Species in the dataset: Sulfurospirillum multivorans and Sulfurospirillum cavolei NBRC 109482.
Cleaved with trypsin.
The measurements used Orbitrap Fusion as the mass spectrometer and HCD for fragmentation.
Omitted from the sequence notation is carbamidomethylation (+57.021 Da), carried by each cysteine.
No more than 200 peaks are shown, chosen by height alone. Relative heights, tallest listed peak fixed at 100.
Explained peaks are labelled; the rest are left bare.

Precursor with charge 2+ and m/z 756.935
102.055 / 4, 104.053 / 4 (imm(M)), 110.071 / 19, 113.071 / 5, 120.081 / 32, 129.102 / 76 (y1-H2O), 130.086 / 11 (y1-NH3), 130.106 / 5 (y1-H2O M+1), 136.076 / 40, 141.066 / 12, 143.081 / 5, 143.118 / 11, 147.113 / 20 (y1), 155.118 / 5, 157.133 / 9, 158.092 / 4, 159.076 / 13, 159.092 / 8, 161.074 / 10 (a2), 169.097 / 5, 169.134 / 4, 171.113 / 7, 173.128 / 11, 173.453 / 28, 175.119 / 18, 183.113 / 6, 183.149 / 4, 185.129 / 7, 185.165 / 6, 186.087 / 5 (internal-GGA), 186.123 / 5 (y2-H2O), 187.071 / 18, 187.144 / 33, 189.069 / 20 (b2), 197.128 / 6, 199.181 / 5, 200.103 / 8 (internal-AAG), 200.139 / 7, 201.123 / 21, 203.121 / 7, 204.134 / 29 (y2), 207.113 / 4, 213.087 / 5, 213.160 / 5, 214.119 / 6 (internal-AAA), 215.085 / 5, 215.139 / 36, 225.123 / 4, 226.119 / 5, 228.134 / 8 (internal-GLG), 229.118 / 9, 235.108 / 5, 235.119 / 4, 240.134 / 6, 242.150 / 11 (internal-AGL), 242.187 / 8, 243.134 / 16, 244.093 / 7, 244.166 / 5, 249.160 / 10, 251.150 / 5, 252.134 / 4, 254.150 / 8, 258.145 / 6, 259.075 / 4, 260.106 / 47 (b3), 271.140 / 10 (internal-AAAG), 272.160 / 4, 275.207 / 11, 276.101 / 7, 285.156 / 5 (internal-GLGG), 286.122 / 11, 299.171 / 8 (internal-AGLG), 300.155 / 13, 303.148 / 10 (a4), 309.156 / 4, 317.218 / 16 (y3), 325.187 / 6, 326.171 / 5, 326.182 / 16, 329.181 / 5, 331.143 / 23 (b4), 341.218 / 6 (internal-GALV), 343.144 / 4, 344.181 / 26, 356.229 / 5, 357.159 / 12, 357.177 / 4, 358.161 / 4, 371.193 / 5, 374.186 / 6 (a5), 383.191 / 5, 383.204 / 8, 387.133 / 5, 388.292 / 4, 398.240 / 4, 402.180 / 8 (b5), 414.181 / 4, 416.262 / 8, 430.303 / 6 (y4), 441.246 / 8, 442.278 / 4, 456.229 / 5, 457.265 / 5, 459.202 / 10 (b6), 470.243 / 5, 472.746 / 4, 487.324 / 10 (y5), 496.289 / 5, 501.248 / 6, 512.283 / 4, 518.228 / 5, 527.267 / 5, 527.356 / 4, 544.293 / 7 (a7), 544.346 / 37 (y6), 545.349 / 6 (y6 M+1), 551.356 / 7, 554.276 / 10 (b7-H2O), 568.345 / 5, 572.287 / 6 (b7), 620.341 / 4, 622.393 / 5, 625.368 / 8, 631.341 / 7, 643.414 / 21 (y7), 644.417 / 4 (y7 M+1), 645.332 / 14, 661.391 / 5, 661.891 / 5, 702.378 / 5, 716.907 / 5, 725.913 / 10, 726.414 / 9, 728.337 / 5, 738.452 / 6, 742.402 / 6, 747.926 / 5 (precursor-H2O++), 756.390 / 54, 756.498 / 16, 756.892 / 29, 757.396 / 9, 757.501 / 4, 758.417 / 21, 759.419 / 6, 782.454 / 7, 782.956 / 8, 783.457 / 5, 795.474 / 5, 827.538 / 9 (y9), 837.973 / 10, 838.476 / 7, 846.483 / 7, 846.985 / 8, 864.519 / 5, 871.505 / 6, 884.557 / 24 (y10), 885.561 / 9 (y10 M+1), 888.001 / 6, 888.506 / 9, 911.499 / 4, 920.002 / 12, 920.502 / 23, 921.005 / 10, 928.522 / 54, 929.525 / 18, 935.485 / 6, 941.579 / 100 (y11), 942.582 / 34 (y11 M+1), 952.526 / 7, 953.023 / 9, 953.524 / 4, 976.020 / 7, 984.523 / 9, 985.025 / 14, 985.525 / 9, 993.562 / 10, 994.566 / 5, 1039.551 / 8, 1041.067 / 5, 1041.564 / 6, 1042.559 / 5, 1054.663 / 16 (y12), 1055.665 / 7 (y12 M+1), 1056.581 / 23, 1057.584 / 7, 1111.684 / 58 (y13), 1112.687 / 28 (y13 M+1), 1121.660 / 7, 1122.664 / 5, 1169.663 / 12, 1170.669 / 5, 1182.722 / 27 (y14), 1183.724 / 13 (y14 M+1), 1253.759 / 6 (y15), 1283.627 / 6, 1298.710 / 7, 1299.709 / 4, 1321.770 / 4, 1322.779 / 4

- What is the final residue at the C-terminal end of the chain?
  K (lysine).

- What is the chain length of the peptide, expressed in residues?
  18 residues.

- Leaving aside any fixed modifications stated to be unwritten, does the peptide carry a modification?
  No.

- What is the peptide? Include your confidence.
  GMAAAGLGGALVGGLIGK
Chance of being right: 0.99
Runners-up: -

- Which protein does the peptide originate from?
  TraT complement resistance protein (SMUL_0356, A0AA86ALC8, Sulfurospirillum multivorans), residues 125 to 142.